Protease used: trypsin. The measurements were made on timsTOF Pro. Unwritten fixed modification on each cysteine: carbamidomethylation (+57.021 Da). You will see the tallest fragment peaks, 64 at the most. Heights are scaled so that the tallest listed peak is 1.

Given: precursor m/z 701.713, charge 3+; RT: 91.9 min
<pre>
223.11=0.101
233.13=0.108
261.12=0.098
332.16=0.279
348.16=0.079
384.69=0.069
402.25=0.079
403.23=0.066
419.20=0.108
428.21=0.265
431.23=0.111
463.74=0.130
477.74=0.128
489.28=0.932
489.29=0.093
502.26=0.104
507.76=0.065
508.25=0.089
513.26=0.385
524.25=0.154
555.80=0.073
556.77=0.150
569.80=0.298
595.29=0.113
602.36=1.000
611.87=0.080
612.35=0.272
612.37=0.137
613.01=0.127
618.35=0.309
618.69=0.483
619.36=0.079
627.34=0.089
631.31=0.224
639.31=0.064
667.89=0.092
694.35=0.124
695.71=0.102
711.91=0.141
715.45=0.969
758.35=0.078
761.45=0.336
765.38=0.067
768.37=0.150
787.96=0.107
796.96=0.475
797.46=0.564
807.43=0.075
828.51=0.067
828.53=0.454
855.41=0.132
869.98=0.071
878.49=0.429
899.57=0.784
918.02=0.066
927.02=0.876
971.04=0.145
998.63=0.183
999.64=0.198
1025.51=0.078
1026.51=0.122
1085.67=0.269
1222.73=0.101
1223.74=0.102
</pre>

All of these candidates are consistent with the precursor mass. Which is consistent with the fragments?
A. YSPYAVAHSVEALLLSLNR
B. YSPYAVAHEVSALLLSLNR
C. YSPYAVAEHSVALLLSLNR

C

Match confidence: 99%
Peak identities: a2 (223.11), internal PY-CO (233.13), internal PY (261.12), internal PYA (332.16), b3 (348.16), y3 (402.25), internal SPYA (419.20), internal PYAV (431.23), y4 (489.28), internal PYAVA (502.26), y5 (602.36), y11^2 (611.87), y17^3 (618.35), y17^3 M+1 (618.69), internal PYAVAE (631.31), precursor-H2O^3 (695.71), y13^2 (711.91), y6 (715.45), y14^2 (761.45), y15-H2O^2 (787.96), y15^2 (796.96), y15^2 M+1 (797.46), y7 (828.53), y16-NH3^2 (869.98), y16^2 (878.49), y8 (899.57), y17-H2O^2 (918.02), y17^2 (927.02), y9 (998.63), y9 M+1 (999.64), y10 (1085.67), y11 (1222.73), y11 M+1 (1223.74)